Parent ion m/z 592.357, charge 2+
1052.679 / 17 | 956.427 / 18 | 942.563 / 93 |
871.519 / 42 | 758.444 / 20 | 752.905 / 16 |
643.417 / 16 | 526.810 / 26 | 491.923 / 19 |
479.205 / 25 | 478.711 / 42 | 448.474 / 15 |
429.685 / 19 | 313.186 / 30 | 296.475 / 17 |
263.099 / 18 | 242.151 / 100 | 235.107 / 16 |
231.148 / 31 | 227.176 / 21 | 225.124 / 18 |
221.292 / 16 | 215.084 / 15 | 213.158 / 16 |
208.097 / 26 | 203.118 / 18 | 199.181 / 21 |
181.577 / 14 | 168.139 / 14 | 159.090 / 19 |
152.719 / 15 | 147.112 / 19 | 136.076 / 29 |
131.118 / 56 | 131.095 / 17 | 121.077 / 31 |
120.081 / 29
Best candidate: IQALDNGLVIK (0.99)
Molecular formula: C53H94N14O16; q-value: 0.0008; Order taken from the database: I1-Q2, N6-I10
Fragment ions:
1052.679 / 17 unassigned | 956.427 / 18 unassigned | 942.563 / 93 y(9) |
871.519 / 42 y(8) | 758.444 / 20 y(7) | 752.905 / 16 unassigned |
643.417 / 16 y(6) | 526.810 / 26 y(10)-18^2+ | 491.923 / 19 unassigned |
479.205 / 25 unassigned | 478.711 / 42 unassigned | 448.474 / 15 unassigned |
429.685 / 19 unassigned | 313.186 / 30 b(3) | 296.475 / 17 unassigned |
263.099 / 18 unassigned | 242.151 / 100 b(2) | 235.107 / 16 unassigned |
231.148 / 31 unassigned | 227.176 / 21 unassigned | 225.124 / 18 b(2)-17 |
221.292 / 16 unassigned | 215.084 / 15 unassigned | 213.158 / 16 unassigned |
208.097 / 26 unassigned | 203.118 / 18 unassigned | 199.181 / 21 unassigned |
181.577 / 14 unassigned | 168.139 / 14 unassigned | 159.090 / 19 unassigned |
152.719 / 15 unassigned | 147.112 / 19 y(1) | 136.076 / 29 unassigned |
131.118 / 56 unassigned | 131.095 / 17 unassigned | 121.077 / 31 unassigned |
120.081 / 29 unassigned

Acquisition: The biological material was derived from Physcomitrium patens. Recorded for this sample: material: protonema; treatment: low light; mixed genotypes: wild type background (plastid roGFP2 sensor line) and gr1 knockout. Digestion of the proteins employed trypsin. How were the spectra acquired? On Q Exactive, using HCD.